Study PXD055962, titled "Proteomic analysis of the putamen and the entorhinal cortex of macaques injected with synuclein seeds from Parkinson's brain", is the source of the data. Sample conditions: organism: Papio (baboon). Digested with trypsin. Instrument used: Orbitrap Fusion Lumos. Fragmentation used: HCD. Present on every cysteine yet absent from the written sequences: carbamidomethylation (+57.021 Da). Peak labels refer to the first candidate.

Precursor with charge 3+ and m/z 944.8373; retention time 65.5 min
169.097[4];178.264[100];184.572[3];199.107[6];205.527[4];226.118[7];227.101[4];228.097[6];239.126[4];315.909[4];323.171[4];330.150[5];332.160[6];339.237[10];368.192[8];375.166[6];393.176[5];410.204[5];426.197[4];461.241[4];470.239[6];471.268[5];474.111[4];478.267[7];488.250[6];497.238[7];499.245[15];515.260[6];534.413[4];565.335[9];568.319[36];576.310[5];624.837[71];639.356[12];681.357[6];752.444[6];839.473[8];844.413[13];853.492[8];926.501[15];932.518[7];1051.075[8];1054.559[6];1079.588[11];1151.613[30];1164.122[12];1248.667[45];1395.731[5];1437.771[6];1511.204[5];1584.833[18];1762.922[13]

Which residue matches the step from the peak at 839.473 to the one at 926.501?
The distance between the peaks is 87.028, which fits the residue mass of serine (S), 87.032.

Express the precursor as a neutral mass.
From (m/z − 1.00728) × 3 we get 2831.490 Da.

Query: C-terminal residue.
Arginine, i.e. R.

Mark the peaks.
| m/z | ion |
|---|---|
| 471.268 | y4 |
| 568.319 | y5 |
| 639.356 | y6 |
| 752.444 | y7 |
| 839.473 | y8 |
| 926.501 | y9 |
| 1054.559 | y10 |
| 1151.613 | y11 |
| 576.310 | y11(2+) |
| 1248.667 | y12 |
| 624.837 | y12(2+) |
| 1395.731 | y13 |
| 1762.922 | y17 |
| 1051.075 | y20(2+) |
| 1164.122 | y22(2+) |
| 393.176 | b4 |
| 1437.771 | b14 |
| 1584.833 | b15 |
| 228.097 | b3-18 |
| 375.166 | b4-18 |
| 488.250 | b5-18 |
| 169.097 | AP internal |
| 199.107 | PE-28 internal |
| 226.118 | PQ internal |
| 227.101 | PE internal |
| 323.171 | PPQ internal |
| 339.237 | PLK internal |
| 368.192 | PQAA internal |
| 410.204 | PPQS internal |
| 470.239 | FPPQ internal |
| 497.238 | PPQSS internal |
| 515.260 | PQAAF internal |
| 565.335 | PEPLK internal |

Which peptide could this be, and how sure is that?
GSTFLPEPLKPQAAFPPQSSLAPPAQR (very strong)

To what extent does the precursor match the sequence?
Theoretical m/z 944.8396; mass error -2.4 ppm.

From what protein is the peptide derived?
Synaptojanin-1 (SYNJ1, A0A096NBU6, Papio anubis), residues 1272 to 1298.

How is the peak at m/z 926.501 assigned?
The peak at m/z 926.501 is y9: the last 9 residues (SSLAPPAQR), charge 1+.